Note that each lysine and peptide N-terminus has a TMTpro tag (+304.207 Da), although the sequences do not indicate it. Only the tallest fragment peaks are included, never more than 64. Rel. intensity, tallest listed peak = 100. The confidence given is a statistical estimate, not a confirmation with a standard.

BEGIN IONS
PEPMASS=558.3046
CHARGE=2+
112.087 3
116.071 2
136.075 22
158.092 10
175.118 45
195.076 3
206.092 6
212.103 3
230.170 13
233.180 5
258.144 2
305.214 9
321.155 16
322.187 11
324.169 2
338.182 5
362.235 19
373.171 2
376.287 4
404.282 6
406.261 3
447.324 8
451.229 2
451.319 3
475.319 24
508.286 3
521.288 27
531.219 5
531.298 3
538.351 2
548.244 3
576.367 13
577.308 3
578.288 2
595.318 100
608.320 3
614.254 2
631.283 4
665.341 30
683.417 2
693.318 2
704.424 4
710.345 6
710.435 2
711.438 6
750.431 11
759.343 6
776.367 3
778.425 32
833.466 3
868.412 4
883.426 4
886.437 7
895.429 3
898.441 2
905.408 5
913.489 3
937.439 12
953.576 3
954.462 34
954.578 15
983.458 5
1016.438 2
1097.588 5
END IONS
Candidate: TDSGLYR
Conf.: confident
Alternatives: n/a
Monoisotopic mass: 1114.5943 Da | Mass error: +0.3 ppm | Matched intensity: 55% | Bonds covered: 6 of 6 | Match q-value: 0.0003 | Order taken from the database: none
What each peak is: 112.087 -> Imm-R-NH3, 136.075 -> Imm-Y, 158.092 -> y1-NH3, 175.118 -> y1, 258.144 -> int(SGL), 305.214 -> cleaved tag, 321.155 -> y2-NH3, 338.182 -> y2, 373.171 -> int(DSGL), 406.261 -> b1, 508.286 -> y4, 521.288 -> b2, 577.308 -> y5-H2O, 578.288 -> y5-NH3, 595.318 -> y5, 608.320 -> b3, 665.341 -> b4, 693.318 -> y6-NH3, 710.345 -> y6, 750.431 -> a5, 778.425 -> b5

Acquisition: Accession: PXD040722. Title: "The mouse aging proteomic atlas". This one is from Mus musculus. Sample details: strain: C57BL/6J; genotype: wild type; mixed in run: ages 6, 15, 24 and 30 months. The protease used was trypsin. Instrument for these spectra: Orbitrap Fusion Lumos.